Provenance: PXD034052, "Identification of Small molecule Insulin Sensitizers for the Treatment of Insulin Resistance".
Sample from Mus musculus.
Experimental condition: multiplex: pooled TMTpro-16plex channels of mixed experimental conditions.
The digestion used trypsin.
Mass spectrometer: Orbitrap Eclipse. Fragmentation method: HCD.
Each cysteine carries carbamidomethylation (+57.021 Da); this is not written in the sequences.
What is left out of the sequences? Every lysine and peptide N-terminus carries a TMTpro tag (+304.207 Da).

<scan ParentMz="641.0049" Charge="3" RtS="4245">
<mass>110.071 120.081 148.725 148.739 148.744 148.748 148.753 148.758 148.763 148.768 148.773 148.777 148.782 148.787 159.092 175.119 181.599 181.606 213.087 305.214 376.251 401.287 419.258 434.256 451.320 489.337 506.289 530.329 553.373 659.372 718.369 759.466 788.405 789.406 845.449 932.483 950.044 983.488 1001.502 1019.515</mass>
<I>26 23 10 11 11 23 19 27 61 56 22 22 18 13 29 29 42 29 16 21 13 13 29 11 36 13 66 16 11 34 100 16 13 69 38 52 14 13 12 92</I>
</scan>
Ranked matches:
#1 NSPDALSSWEELLR	secure
Modifications: only the fixed ones | Formula: C78[13C]7H134N20[15N]2O28 | Backbone bonds with an ion: 11 of 13 | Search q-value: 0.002 | From protein: Pre-B-cell leukemia transcription factor-interacting protein 1 (Pbxip1, Q3TVI8) | Residues: 562-575 | Taxon: Mus musculus | Termini: one end was not made by the enzyme | Stretches of unproven order: P3-D4
Identified fragments: 718.37 b4, 1019.52 y8, 789.41 b5, 506.29 b2, 932.48 y7, 845.45 y6, 659.37 y5, 159.09 immonium W, 419.26 b1, 175.12 y1, 305.21 cleaved tag, 213.09 int. PD, 530.33 y4, 401.29 y3, 1001.50 y8-H2O